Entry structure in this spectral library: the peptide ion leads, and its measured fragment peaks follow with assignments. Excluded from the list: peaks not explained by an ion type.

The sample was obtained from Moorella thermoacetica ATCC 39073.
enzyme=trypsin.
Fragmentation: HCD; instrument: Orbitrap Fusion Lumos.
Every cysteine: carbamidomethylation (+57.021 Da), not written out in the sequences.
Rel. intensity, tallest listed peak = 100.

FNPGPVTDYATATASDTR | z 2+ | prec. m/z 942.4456
[1272.571,100] = y12
[276.167,87] = y2
[811.885,74] = y16(2+)
[1056.496,67] = y10
[893.434,43] = y9
[1171.522,42] = y11
[822.393,38] = y8
[1468.696,37] = y14
[351.201,31] = int PGPV
[262.118,28] = b2
[169.134,26] = int PV-CO
[120.081,25] = imm. F
[567.279,23] = int PGPVTD
[1526.721,23] = y15 M+1
[1525.730,21] = y15
[721.349,20] = y7
[175.120,19] = y1
[549.267,18] = y5
[155.082,17] = int PG
[413.205,16] = int PVTD
[650.307,14] = y6
[1371.631,14] = y13
[399.170,13] = b4-NH3
[197.129,12] = int PV
[1622.744,11] = y16
[734.858,10] = y14(2+)
[245.092,8] = b2-NH3
[136.076,6] = imm. Y
[127.087,6] = int PG-CO
[234.125,6] = a2
Certainty: firm

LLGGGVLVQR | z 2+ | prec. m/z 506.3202
[785.464,100] = y8
[199.181,32] = a2
[898.549,11] = y9
[515.331,9] = y4
[728.443,9] = y7
[227.176,8] = b2
[175.119,6] = y1
[228.135,4] = int LGG
[402.246,3] = y3
[284.197,3] = b3
[614.398,2] = y5
[768.442,2] = y8-NH3
[303.177,2] = y2
[271.141,2] = int GGGV
Certainty: firm

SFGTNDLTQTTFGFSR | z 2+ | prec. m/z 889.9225
[1044.510,100] = y9
[815.407,46] = y7
[943.465,44] = y8
[207.113,41] = a2
[1157.597,40] = y10
[1272.625,31] = y11
[714.358,27] = y6
[1386.674,25] = y12
[175.119,22] = y1
[466.244,18] = y4
[1544.740,18] = y14
[613.312,17] = y5
[235.108,17] = b2
[120.081,13] = imm. F
[262.151,12] = y2
[926.447,9] = y8-NH3
[388.147,9] = int GTND
[292.129,7] = b3
[1026.497,6] = y9-H2O
[605.225,6] = b6-NH3
[1487.713,5] = y13
[925.456,5] = y8-H2O
[331.127,5] = int TND
[159.077,5] = int GT
[343.163,5] = int NDL
[409.222,4] = y3
[230.077,4] = int ND
[1369.644,4] = y12-NH3
[375.167,4] = b4-H2O
[604.243,4] = b6-H2O
[1139.592,4] = y10-H2O
[216.099,4] = int TN
[215.140,4] = int LT
[1140.565,3] = y10-NH3
[622.251,3] = b6
Certainty: firm